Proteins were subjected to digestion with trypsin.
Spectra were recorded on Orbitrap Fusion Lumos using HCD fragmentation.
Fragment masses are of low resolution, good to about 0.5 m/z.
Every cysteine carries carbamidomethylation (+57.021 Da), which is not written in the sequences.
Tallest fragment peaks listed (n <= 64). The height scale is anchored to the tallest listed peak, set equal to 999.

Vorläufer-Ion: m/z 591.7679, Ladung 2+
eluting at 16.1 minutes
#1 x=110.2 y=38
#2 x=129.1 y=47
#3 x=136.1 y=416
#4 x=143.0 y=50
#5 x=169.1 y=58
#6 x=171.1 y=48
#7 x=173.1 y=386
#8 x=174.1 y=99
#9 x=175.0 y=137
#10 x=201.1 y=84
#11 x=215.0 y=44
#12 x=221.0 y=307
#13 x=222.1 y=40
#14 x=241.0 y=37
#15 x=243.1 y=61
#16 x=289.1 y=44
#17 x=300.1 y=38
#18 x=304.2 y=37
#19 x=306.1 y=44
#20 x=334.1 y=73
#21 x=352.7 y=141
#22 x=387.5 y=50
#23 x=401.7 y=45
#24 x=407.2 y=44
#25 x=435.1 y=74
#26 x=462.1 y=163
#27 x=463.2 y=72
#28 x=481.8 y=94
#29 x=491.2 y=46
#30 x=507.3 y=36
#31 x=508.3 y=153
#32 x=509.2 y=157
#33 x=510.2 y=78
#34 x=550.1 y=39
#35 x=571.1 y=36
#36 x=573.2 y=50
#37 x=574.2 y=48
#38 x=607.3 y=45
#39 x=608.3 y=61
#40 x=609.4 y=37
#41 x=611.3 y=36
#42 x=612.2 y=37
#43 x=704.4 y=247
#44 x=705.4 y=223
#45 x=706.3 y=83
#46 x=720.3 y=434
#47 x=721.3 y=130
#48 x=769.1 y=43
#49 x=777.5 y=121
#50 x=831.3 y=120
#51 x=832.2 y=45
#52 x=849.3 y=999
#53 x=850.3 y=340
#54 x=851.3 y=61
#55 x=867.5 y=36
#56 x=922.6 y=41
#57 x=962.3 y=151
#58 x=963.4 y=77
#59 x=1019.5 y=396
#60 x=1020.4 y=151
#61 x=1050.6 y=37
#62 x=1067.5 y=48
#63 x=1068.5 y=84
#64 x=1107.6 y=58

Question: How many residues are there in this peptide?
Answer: 10 residues.

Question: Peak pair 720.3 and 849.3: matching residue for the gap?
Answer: The observed gap, 129.0, agrees with the residue mass of glutamate (E), 129.0.

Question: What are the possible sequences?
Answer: YGIEEEGTER
Certainty: very strong

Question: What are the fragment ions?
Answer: 849.3: y7 | 720.3: y6 | 1019.5: y9 | 850.3: y7 iso1 | 221.0: b2 | 462.1: y4 | 962.3: y8 | 1020.4: y9 iso1 | 175.0: y1 | 721.3: b6 | 831.3: y7-H2O | 481.8: y8^2+ | 963.4: y8 iso1 | 435.1: a4 | 334.1: b3 | 463.2: b4 | 573.2: y5-H2O | 306.1: a3 | 304.2: y2

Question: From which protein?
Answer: Obscurin (OBSCN, Q5VST9), residues 378 to 387.

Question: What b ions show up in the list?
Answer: b2, b3, b4 and b6.

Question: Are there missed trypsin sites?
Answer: No, none.